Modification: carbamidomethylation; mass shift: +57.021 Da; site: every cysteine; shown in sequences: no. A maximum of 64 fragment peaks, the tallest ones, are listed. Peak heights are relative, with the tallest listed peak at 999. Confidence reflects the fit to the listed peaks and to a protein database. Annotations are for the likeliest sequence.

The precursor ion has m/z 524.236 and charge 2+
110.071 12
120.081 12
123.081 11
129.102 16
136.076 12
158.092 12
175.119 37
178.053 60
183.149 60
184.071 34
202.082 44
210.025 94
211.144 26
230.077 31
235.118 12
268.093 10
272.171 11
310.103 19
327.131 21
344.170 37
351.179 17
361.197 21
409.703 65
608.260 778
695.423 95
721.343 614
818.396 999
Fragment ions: 158.092 = y1-NH3, 175.119 = y1, 183.149 = internal PL-CO, 202.082 = a2, 211.144 = internal PL, 230.077 = b2, 310.103 = b3-NH3, 327.131 = b3, 344.170 = y2-NH3, 361.197 = y2, 409.703 = y6^2, 608.260 = y4, 721.343 = y5, 818.396 = y6
Matches:
1. NDPLSCWR [secure]
PTMs: only the fixed ones
Theoretical neutral mass: 1046.4604 Da
Matched intensity: 88%
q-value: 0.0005

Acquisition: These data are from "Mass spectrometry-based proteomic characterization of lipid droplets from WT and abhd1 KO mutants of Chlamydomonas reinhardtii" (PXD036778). Sample: Chlamydomonas reinhardtii. Lipid droplets isolated by sucrose gradient flotation from French-press lysed N-starved cells, detergent and salt washed, trypsin digested, nanoLC-MS/MS on Q Exactive HF, label-free. Conditions of this sample: material: isolated lipid droplets; treatment: nitrogen starvation; genotype: wild type. Digestion of the proteins employed trypsin. Spectra from Q Exactive HF.